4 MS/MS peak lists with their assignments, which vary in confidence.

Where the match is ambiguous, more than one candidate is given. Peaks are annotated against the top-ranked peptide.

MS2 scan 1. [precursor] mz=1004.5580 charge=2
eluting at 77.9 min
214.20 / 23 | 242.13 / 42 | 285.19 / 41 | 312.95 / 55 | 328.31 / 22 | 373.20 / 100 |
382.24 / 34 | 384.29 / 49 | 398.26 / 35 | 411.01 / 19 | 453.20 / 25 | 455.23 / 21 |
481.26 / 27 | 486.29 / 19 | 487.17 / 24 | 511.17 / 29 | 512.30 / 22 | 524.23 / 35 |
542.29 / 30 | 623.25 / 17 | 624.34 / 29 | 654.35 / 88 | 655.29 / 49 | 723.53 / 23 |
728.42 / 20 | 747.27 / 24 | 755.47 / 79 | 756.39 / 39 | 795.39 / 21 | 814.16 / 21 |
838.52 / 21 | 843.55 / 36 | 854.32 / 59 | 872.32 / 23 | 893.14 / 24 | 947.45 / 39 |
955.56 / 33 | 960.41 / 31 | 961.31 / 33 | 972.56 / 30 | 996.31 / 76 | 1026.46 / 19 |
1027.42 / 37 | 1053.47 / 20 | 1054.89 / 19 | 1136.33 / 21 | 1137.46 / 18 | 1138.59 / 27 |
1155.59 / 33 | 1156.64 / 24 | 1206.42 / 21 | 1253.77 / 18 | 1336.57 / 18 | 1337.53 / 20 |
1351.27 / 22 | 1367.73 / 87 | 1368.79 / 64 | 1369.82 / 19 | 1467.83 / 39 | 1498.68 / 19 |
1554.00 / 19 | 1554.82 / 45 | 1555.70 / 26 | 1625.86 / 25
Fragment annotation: 373.20 [y3], 486.29 [y4], 654.35 [y6], 955.56 [y9], 1026.46 [y10], 1367.73 [y13], 1554.00 [y15], 242.13 [b3], 312.95 [b4], 384.29 [b5], 455.23 [b6], 542.29 [b7], 1053.47 [b12], 524.23 [b7-H2O], 623.25 [b8-H2O], 1336.57 [b15-H2O], 214.20 [a3], 285.19 [a4], 755.47 [y7 or b9], 854.32 [y8 or b10], 1253.77 [y12 or b14], 655.29 [y6 M+1], 1368.79 [y13 M+1]
Best hit: AAVAAASVNVQATVTPALPEK - 99%
Modifications: none

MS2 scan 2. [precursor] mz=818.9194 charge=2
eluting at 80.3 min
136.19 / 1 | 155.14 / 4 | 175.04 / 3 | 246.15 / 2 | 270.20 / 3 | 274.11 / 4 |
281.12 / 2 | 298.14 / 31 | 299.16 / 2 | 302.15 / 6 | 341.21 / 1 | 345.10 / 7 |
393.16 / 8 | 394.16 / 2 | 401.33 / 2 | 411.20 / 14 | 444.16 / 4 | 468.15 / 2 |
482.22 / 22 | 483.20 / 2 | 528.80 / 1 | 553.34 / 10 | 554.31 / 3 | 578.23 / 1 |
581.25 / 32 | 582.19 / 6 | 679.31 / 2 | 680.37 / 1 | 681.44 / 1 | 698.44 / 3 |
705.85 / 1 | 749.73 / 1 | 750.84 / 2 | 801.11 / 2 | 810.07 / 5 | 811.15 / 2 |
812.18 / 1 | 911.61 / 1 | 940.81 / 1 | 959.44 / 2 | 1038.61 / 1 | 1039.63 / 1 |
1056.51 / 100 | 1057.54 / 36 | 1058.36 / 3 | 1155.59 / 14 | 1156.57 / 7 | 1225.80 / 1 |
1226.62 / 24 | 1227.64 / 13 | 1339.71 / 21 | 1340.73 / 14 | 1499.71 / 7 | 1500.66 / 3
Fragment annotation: 175.04 [y1], 401.33 [y3], 698.44 [y6], 959.44 [y8], 1056.51 [y9], 1155.59 [y10], 1226.62 [y11], 1339.71 [y12], 1499.71 [y13], 298.14 [b2], 411.20 [b3], 482.22 [b4], 581.25 [b5], 281.12 [b2-NH3], 393.16 [b3-H2O], 553.34 [a5], 810.07 [parent-H2O 2+], 394.16 [b3-H2O M+1], 483.20 [b4 M+1], 582.19 [b5 M+1], 1057.54 [y9 M+1], 1156.57 [y10 M+1], 1227.64 [y11 M+1], 1340.73 [y12 M+1], 1500.66 [y13 M+1]
Best hit: HC(cam)IAVPTC(cam)PAELLR - 99%
Modifications: carbamidomethylation on C2 and carbamidomethylation on C8

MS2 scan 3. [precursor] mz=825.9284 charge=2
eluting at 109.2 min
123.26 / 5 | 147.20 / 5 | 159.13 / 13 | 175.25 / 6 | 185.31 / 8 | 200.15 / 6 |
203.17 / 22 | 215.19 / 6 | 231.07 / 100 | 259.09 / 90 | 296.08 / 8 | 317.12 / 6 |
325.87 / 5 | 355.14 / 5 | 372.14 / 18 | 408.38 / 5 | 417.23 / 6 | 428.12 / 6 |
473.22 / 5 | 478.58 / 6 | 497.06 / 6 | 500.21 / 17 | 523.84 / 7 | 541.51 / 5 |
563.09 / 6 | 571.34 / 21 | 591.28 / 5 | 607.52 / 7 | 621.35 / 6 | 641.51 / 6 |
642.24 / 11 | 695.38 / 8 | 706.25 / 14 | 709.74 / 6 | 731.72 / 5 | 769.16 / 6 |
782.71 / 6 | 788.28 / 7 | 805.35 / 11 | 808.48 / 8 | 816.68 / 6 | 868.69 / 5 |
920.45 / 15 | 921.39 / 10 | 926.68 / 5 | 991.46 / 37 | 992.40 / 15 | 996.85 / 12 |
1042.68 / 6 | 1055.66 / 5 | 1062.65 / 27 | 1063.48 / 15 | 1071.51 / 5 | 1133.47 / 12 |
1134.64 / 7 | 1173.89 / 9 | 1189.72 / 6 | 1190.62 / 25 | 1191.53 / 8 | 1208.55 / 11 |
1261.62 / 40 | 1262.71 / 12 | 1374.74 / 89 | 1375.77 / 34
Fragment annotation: 175.25 [y1], 607.52 [y5], 706.25 [y6], 805.35 [y7], 920.45 [y8], 991.46 [y9], 1062.65 [y10], 1133.47 [y11], 1190.62 [y12], 1261.62 [y13], 1374.74 [y14], 788.28 [y7-NH3], 259.09 [b2-H2O], 372.14 [b3-H2O], 500.21 [b5-H2O], 571.34 [b6-H2O], 642.24 [b7-H2O], 921.39 [y8 M+1], 992.40 [y9 M+1], 1063.48 [y10 M+1], 1134.64 [y11 M+1], 1191.53 [y12 M+1], 1262.71 [y13 M+1], 1375.77 [y14 M+1]
Best hit: (ac)-AYLAGAAADVVEFGVR - 25%

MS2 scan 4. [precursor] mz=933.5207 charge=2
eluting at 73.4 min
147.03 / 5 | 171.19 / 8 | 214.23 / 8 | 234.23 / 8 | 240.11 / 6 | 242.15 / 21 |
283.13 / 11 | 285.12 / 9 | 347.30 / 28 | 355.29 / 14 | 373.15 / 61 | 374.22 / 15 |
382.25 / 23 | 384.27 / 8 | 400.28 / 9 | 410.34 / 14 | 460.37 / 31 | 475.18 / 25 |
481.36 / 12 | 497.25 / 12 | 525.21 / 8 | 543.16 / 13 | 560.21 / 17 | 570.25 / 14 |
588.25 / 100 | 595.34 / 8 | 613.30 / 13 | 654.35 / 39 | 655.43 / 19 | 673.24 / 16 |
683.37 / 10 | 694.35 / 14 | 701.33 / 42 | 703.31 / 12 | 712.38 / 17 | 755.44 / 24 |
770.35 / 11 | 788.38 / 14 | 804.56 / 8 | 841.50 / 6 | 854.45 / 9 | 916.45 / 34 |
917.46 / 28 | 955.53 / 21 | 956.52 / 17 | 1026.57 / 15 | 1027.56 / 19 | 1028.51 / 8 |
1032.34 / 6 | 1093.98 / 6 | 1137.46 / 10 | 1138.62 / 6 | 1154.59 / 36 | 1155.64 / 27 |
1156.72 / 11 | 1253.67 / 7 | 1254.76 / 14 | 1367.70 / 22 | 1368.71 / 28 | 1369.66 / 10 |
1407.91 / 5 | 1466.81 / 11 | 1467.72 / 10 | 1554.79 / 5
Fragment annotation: 147.03 [y1], 373.15 [y3], 654.35 [y6], 755.44 [y7], 854.45 [y8], 955.53 [y9], 1026.57 [y10], 1154.59 [y11], 1253.67 [y12], 1367.70 [y13], 1466.81 [y14], 171.19 [b2], 242.15 [b3], 400.28 [b5], 613.30 [b7], 712.38 [b8], 382.25 [b5-H2O], 481.36 [b6-H2O], 595.34 [b7-H2O], 694.35 [b8-H2O], 214.23 [a3], 285.12 [a4], 374.22 [y3 M+1], 655.43 [y6 M+1], 1155.64 [y11 M+1], 1467.72 [y14 M+1]
Best hit: VAAASVNVQATVTPALPEK - 99%
Modifications: none

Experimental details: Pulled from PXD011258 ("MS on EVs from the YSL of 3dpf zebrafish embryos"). The sample was sourced from Danio rerio. The study characterises extracellular vesicles (exosomes) in zebrafish using CD63-pHluorin as a marker. EVs from cultured zebrafish fibroblasts were profiled first. Then EVs from dissociated 3 dpf embryos expressing CD63-pHluorin in the yolk syncytial layer were enriched by GFP-trap and compared with a background pull-down from non-expressing control embryos. Proteins were subjected to digestion with trypsin. The measurements used LTQ Orbitrap as the mass spectrometer and HCD for fragmentation. Expect fragment mass errors of up to 0.5 m/z.